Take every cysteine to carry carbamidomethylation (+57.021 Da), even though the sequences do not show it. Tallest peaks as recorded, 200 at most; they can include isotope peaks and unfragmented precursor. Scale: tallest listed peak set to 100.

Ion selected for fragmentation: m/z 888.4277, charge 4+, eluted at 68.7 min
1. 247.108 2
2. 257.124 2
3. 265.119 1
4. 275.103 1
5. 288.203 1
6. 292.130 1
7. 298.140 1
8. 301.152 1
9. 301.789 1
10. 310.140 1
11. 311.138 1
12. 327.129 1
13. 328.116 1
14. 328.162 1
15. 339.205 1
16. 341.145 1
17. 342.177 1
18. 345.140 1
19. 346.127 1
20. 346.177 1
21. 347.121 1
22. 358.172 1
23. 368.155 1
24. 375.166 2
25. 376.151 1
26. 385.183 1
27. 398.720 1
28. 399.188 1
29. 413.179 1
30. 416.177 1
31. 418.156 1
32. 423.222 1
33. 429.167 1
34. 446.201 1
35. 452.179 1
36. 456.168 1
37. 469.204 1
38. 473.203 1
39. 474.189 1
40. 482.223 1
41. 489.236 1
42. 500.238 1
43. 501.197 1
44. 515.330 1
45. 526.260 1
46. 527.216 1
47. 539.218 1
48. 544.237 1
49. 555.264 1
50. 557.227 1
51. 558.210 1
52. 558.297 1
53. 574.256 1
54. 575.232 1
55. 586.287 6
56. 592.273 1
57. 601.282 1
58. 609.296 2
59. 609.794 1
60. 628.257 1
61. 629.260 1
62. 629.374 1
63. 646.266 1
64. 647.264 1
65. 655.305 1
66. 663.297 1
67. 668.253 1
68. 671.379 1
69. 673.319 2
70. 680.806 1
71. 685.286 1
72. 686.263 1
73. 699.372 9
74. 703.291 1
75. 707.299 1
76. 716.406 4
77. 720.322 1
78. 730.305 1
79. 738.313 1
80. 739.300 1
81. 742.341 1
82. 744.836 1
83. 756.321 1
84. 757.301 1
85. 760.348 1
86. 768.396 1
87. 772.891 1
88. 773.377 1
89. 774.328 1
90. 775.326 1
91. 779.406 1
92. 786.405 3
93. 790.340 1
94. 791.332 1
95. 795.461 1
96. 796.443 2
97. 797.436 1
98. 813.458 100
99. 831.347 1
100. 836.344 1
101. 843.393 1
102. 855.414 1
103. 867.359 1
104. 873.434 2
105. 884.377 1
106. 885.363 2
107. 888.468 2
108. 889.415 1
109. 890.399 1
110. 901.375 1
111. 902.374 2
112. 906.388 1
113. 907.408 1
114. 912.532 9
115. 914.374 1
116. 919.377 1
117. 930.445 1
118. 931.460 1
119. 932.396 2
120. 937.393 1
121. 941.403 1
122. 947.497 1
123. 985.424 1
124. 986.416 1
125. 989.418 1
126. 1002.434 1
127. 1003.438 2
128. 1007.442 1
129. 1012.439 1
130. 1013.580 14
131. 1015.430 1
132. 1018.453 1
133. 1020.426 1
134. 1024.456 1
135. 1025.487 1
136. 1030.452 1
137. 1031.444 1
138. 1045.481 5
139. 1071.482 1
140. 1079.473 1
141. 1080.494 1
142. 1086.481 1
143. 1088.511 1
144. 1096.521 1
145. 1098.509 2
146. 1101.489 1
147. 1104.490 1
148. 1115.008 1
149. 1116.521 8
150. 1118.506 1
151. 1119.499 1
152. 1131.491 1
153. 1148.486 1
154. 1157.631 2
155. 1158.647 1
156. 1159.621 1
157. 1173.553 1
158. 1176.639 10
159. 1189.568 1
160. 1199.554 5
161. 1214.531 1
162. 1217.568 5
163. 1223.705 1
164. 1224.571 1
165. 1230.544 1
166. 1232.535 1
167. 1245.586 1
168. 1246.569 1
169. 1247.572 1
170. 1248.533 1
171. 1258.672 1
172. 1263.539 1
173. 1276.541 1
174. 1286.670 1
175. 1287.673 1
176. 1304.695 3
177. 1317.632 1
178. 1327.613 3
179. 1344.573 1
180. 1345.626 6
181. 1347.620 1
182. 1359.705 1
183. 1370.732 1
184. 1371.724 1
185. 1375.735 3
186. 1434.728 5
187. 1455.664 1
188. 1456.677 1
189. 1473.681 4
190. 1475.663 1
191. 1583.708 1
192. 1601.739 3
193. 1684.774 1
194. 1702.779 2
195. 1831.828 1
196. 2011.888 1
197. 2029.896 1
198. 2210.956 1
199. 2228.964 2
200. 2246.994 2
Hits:
1) LPPDYLSSGDATQQQTEDTQAQYTVPSNNILR | almost certain
Molecular formula: C151H236N42O57; Theoretical neutral mass: 3549.6859 Da; Precursor mass error: -1.2 ppm; Backbone bonds with an ion: 24 of 31; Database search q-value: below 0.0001; Protein: COP9 signalosome complex subunit 6 (SMACR_07365, A0A8S8ZQD8); Residues: 318-349; Residues whose order the peaks leave open: L1-D4, D18-Q20, N29-I30, L31-R32
Peak identities: 247.108 [int YT-H2O]; 257.124 [int QQ]; 265.119 [int YT]; 288.203 [y2]; 292.130 [int QY]; 301.152 [int ATQ]; 310.140 [int PPD]; 327.129 [int DTQ-H2O]; 328.116 [int TED-H2O]; 328.162 [int QAQ]; 342.177 [int NNI]; 345.140 [int DTQ]; 346.127 [int TED]; 347.121 [int SSGD]; 358.172 [int TQQ]; 376.151 [int PDY]; 385.183 [int QQQ]; 398.720 [y7-NH3++]; 413.179 [int PSNN]; 416.177 [int DATQ]; 423.222 [b4]; 473.203 [int PPDY]; 489.236 [int PDYL]; 515.330 [y4]; 526.260 [int PSNNI]; 586.287 [b5]; 629.374 [y5]; 663.297 [int PDYLSS]; 671.379 [a6]; 673.319 [int PPDYLS]; 699.372 [b6]; 716.406 [y6]; 768.396 [b7-H2O]; 786.405 [b7]; 813.458 [y7]; 873.434 [b8]; 912.532 [y8]; 930.445 [b9]; 1013.580 [y9]; 1045.481 [b10]; 1098.509 [b11-H2O]; 1116.521 [b11]; 1159.621 [y10-NH3]; 1176.639 [y10]; 1189.568 [a12]; 1199.554 [b12-H2O]; 1217.568 [b12]; 1304.695 [y11]; 1317.632 [a13]; 1327.613 [b13-H2O]; 1345.626 [b13]; 1375.735 [y12]; 1455.664 [b14-H2O]; 1456.677 [b14-H2O isotope]; 1473.681 [b14]; 1601.739 [b15]; 1684.774 [b16-H2O]; 1702.779 [b16]; 1831.828 [b17]; 2029.896 [b19-H2O]; 2246.994 [b21]

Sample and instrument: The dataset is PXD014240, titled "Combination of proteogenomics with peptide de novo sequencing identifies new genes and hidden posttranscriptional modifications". The sample under study is from Sordaria macrospora. Recorded for this sample: strain: R19027 (wild type); genotype: wild type; genome: PRJNA391581; material: mycelium; time: 7 days; medium: BMM liquid medium; method: trypsin digestion, pH 8. Enzyme used for proteolysis: trypsin.